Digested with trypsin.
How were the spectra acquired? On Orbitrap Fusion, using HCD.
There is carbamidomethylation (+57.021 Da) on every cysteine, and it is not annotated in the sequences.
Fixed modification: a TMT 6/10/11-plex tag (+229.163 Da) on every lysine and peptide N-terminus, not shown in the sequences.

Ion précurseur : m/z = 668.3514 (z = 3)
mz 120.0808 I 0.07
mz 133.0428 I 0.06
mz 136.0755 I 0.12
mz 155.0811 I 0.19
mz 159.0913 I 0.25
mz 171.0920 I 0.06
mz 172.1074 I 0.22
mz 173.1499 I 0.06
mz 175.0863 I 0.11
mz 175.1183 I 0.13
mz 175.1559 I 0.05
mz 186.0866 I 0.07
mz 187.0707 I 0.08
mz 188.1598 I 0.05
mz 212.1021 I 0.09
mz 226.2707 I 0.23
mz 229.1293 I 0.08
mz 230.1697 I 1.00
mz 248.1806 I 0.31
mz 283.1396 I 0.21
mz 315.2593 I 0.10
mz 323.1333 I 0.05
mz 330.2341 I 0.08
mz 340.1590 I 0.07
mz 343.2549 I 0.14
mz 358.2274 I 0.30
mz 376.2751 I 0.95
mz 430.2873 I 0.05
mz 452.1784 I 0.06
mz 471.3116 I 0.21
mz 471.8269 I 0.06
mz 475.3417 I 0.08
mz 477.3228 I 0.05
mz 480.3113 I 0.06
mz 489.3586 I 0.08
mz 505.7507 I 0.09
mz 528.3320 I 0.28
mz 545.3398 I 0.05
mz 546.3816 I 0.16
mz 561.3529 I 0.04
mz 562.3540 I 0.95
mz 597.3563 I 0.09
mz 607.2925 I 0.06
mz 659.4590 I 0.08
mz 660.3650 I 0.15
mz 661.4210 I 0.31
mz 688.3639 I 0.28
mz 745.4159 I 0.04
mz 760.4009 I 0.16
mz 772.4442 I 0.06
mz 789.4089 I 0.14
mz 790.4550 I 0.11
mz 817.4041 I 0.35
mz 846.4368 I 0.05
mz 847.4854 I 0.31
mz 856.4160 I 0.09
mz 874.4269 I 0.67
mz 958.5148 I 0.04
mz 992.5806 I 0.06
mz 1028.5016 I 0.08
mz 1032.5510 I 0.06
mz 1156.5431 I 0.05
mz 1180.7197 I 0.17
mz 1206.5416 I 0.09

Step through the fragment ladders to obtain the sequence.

From precursor m/z 668.3514 and charge 3+, the neutral mass comes to 2002.032 Da.

For the y series, read from the C-terminus and start from water plus a proton (19.018):
y1 376.2751: +357.2573 = K(+229.16)
y2 562.3540: +186.0789 = W
y3 661.4210: +99.0670 = V
y? 847.4854: +186.0644 = maybe W, or A + D, or E + G; order not shown
From the last y ion to the intact peptide (MH+): 1155.55 = an open gap

With a proton (1.007) as the starting point, the b ladder from the N-terminus reads:
b1 358.2274: +357.2201 = Q with the terminal +229.16
b2 471.3116: +113.0842 = L/I
b3 528.3320: +57.0204 = G
b4 688.3639: +160.0319 = C(+57.02)
b5 817.4041: +129.0402 = E
b6 874.4269: +57.0228 = G
b8 1028.5016: +154.0747 = maybe G + P; order not shown

b 1028.5016 plus y 847.4854 differs from the neutral mass plus two protons by 128.06 = Q

Together the steps give QLGCEG[154.0747]Q[186.0644]VWK, with each open stretch written as its mass. Each L may be isoleucine.

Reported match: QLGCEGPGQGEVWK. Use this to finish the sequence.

PG weighs 154.074, for the gap of 154.0747.
GE weighs 186.064, for the gap of 186.0644.
The whole peptide comes to 2002.035 Da, against 2002.032 measured.

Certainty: 0.99
Fragment assignments: imm. C(cam) at 133.04, internal-GP at 155.08, imm. W at 159.09, internal-GQ at 186.09, internal-EG at 187.07, internal-GPG at 212.10, intact tag at 230.17, internal-PGQ at 283.14, a1 at 330.23, internal-GPGQ at 340.16, b1 at 358.23, y1 at 376.28, b2 at 471.31, b3 at 528.33, y2 at 562.35, a4 at 660.37, y3 at 661.42, b4 at 688.36, a5 at 789.41, b5 at 817.40, a6 at 846.44, y5 at 847.49, b6-H2O at 856.42, b6 at 874.43, y6-NH3 at 958.51, b8 at 1028.50